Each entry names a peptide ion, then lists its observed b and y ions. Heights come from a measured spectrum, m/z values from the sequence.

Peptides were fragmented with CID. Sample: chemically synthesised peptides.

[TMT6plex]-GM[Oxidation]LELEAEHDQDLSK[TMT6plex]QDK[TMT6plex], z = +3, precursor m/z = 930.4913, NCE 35
376.28 48 y1
488.81 5 y4^2
491.30 4 y2
532.33 9 y5^2
588.87 96 y6^2
619.36 5 y3
628.31 4 b9^2
646.38 5 y7^2
676.35 10 b4
685.83 7 b10^2
710.41 72 y8^2
767.93 18 y9^2
789.44 2 b5
807.37 13 b12^2
836.46 54 y10^2
863.91 9 b13^2
900.98 9 y11^2
918.48 9 b6
936.50 11 y12^2
976.62 4 y4
989.52 6 b7
1001.02 7 y13^2
1057.56 20 y14^2
1063.65 8 y5
1118.56 24 b8
1150.09 7 b16^2
1176.74 39 y6
1178.62 5 y16^2
1207.60 100 b17^2
1252.14 4 y17^2
1255.62 6 b9
1291.76 6 y7
1370.65 26 b10
1419.82 4 y8
1534.85 2 y9
1613.73 18 b12
1671.91 1 y10
1726.82 2 b13

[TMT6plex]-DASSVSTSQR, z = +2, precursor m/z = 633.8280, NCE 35
303.18 4 y2
339.18 2 y6^2
345.20 72 b1
390.21 8 y3
416.23 25 b2
426.21 2 y8^2
491.26 10 y4
503.27 24 b3
578.29 26 y5
590.30 47 b4
677.36 16 y6
689.37 67 b5
764.39 27 y7
776.40 48 b6
851.42 46 y8
877.45 25 b7
922.46 100 y9
964.48 21 b8
1092.54 29 b9

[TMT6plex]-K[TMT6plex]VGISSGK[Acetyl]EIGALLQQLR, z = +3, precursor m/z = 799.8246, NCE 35
288.20 4 y2
294.22 2 b1^2
329.21 4 y5^2
343.75 3 b2^2
372.26 5 b3^2
416.26 5 y3
428.80 4 b4^2
449.78 2 y8^2
472.32 10 b5^2
515.84 4 b6^2
544.32 15 y4
570.84 7 y10^2
587.43 8 b1
629.40 33 b8^2
655.89 12 y11^2
657.40 22 y5
684.40 6 y12^2
686.50 5 b2
693.92 100 b9^2
727.92 7 y13^2
743.52 6 b3
750.46 51 b10^2
770.49 22 y6
771.44 28 y14^2
778.97 71 b11^2
814.49 24 b12^2
827.98 6 y15^2
841.53 15 y7
856.60 8 b4
871.03 22 b13^2
898.55 58 y8
906.02 7 y17^2
927.58 16 b14^2
943.63 5 b5
991.61 11 b15^2
1011.63 26 y9
1030.67 4 b6
1055.64 6 b16^2
1087.69 4 b7
1112.18 17 b17^2
1140.67 13 y10
1257.79 3 b8
1310.78 3 y11
1367.80 3 y12
1386.84 2 b9
1454.83 1 y13
1499.92 1 b10
1541.86 3 y14

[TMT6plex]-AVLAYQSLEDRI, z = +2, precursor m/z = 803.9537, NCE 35
288.20 7 y2
301.21 9 b1
400.28 12 b2
403.23 5 y3
513.36 13 b3
532.27 1 y4
584.40 15 b4
645.36 1 y5
732.39 4 y6
738.41 8 b11^2
747.46 100 b5
860.45 3 y7
875.52 9 b6
962.55 5 b7
1023.51 10 y8
1075.63 2 b8
1094.55 15 y9
1204.68 9 b9
1207.63 13 y10
1306.70 8 y11
1319.70 13 b10

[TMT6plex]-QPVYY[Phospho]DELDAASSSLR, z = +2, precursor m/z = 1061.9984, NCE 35
358.23 49 b1
375.24 3 y3
455.28 3 b2
462.27 3 y4
549.30 12 y5
554.35 21 b3
620.34 11 y6
691.37 100 y7
717.41 12 b4
785.33 2 y13^2
806.40 15 y8
834.86 3 y14^2
883.39 12 y15^2
919.48 15 y9
960.44 10 b5
1048.53 35 y10
1075.47 35 b6
1163.55 8 y11
1204.51 14 b7
1317.60 10 b8
1406.58 8 y12
1432.62 53 b9
1503.66 9 b10
1569.65 15 y13
1574.70 11 b11
1668.72 16 y14
1748.76 15 b13
1765.77 60 y15
1948.88 3 b15

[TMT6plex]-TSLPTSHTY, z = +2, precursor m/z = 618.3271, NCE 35
283.13 6 y2
331.22 2 b1
418.25 4 b2
420.19 7 y3
477.27 30 b7^2
507.22 3 y4
527.79 100 b8^2
531.33 26 b3
628.39 1 b4
705.32 11 y6
729.43 21 b5
816.47 48 b6
818.40 4 y7
905.44 1 y8
953.53 12 b7